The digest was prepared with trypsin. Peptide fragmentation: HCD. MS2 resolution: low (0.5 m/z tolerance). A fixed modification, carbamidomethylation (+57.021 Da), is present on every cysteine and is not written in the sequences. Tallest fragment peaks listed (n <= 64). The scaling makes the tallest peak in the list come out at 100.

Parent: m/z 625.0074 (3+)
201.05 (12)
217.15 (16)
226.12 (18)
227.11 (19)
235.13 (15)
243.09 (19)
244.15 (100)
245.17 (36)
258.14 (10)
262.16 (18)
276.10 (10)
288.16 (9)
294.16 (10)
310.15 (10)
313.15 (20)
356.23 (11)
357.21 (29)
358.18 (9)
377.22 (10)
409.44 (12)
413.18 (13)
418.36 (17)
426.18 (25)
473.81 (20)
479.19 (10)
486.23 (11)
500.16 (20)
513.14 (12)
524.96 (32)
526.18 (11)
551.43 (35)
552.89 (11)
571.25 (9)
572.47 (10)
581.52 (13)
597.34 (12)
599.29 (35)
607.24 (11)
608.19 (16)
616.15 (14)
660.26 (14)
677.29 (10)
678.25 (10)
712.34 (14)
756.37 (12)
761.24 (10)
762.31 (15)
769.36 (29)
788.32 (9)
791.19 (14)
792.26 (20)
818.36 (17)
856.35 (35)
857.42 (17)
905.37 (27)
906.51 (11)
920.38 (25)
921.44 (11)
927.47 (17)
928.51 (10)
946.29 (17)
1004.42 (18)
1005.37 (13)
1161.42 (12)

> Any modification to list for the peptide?
No, there is none to report.

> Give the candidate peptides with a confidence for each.
ASFKPETGQASGILEIPK (confidence 99%)

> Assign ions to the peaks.
244.15: y2; 357.21: y3; 486.23: y4; 599.29: y5; 712.34: y6; 769.36: y7; 856.35: y8; 927.47: y9; 607.24: y12 2+; 660.26: b6; 761.24: b7; 818.36: b8; 473.81: b9 2+; 552.89: b11 2+; 1161.42: b12; 581.52: b12 2+; 226.12: y2-H2O; 227.11: y2-NH3; 358.18: y3 isotope; 857.42: y8 isotope; 928.51: y9 isotope

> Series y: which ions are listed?
y2, y3, y4, y5, y6, y7, y8, y9 and y12.

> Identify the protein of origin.
Sortase D (srtD, P54603), residues 62 to 79.